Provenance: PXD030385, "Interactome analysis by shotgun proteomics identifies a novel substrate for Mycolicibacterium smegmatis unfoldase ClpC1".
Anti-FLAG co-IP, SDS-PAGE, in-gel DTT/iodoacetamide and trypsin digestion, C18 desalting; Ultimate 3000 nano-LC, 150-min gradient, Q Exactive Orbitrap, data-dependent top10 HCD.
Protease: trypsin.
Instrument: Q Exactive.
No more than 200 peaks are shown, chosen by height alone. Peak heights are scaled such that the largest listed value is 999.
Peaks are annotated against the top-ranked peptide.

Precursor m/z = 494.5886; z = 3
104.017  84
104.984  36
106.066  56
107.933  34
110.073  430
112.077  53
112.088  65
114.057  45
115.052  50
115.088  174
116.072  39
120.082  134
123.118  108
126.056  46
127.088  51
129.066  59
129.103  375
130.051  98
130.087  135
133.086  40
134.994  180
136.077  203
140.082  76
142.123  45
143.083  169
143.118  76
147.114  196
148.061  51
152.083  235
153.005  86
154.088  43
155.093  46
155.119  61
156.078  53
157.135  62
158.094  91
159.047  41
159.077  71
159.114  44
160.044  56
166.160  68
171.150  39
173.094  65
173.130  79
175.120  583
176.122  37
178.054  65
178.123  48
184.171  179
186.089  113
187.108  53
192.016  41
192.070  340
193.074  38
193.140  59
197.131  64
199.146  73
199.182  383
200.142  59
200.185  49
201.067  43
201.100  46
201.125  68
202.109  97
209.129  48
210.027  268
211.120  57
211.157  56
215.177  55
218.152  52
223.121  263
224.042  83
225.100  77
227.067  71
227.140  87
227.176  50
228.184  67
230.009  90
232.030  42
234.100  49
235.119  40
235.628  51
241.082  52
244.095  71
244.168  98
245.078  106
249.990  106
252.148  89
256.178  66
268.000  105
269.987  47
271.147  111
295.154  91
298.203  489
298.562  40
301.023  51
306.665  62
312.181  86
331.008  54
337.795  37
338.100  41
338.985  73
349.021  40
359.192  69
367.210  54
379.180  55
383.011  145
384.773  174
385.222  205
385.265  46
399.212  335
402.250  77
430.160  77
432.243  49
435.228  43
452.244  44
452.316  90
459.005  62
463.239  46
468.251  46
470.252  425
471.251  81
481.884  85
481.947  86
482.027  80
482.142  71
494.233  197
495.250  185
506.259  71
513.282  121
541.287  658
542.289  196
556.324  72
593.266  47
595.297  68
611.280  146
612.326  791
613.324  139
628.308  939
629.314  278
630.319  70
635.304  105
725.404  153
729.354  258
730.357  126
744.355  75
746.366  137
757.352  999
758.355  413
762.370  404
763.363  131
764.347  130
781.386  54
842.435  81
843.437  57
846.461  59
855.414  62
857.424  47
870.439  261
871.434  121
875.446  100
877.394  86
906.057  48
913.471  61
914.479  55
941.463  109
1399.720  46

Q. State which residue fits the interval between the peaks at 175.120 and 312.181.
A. The gap comes to 137.061. The residue that fits is histidine (H), residue mass 137.059.

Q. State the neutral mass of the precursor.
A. 1480.744 Da = 3 × (m/z − 1.00728).

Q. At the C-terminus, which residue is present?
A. The residue is arginine (R).

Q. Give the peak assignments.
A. 175.120 y1+, 312.181 y2+, 399.212 y3+, 470.252 y4+, 235.628 y4++, 541.287 y5+, 271.147 y5++, 612.326 y6+, 306.665 y6++, 725.404 y7+, 256.178 b2+, 385.222 b3+, 513.282 b4+, 628.308 b5+, 757.352 b6+, 379.180 b6++, 870.439 b7+, 941.463 b8+, 158.094 y1-NH3+, 295.154 y2-NH3+, 452.244 y4-H2O+, 595.297 y6-NH3+, 120.082 b2-NH3++, 367.210 b3-H2O+, 611.280 b5-NH3+, 228.184 a2+, 729.354 a6+, 115.088 internal AA-CO, 143.083 internal AA, 159.077 internal AS, 225.100 internal SH, 227.067 internal DE-H2O, 244.095 internal QD, 245.078 internal DE, 110.073 imm H, 112.088 imm R-NH3, 176.122 y1+ iso1, 471.251 y4+ iso1, 542.289 y5+ iso1, 613.324 y6+ iso1, 629.314 b5+ iso1, 630.319 b5+ iso2, 730.357 a6+ iso1, 758.355 b6+ iso1

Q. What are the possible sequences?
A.
#1 RVEQDELAAASHR 99%

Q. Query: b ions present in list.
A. b2, b3, b4, b5, b6, b7 and b8.

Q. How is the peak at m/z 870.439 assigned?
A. mz=870.439; ion=b7+; description=the first 7 residues (RVEQDEL), charge 1+

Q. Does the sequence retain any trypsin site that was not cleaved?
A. Uncut after R1; total 1.

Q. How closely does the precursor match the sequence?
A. Against the calculated m/z of 494.5867, the error is +3.9 ppm.